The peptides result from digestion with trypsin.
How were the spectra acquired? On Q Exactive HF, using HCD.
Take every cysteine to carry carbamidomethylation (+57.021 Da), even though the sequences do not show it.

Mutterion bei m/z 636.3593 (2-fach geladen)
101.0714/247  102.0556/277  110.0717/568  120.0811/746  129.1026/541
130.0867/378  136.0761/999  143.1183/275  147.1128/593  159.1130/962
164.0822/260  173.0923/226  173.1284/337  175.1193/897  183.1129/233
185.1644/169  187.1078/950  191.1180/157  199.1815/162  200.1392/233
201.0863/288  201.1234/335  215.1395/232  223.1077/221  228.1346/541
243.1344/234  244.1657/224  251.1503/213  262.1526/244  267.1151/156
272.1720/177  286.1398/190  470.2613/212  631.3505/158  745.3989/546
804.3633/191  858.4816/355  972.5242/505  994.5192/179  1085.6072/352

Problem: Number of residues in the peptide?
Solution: Residue count: 11.

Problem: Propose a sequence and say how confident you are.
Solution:
  SVLNLNQQISR: high

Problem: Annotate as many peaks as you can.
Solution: y1 (175.1193) | y2 (262.1526) | y5 (631.3505) | y6 (745.3989) | y7 (858.4816) | y8 (972.5242) | y9 (1085.6072) | b2 (187.1078) | a2 (159.1130) | immonium Q (101.0714)

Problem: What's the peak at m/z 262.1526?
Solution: For m/z 262.1526, the assignment is y2: the last 2 residues (SR), charge 1+.

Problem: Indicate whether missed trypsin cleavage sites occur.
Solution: No.

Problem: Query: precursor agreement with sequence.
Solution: We calculate m/z 636.3570, so the error is +3.7 ppm.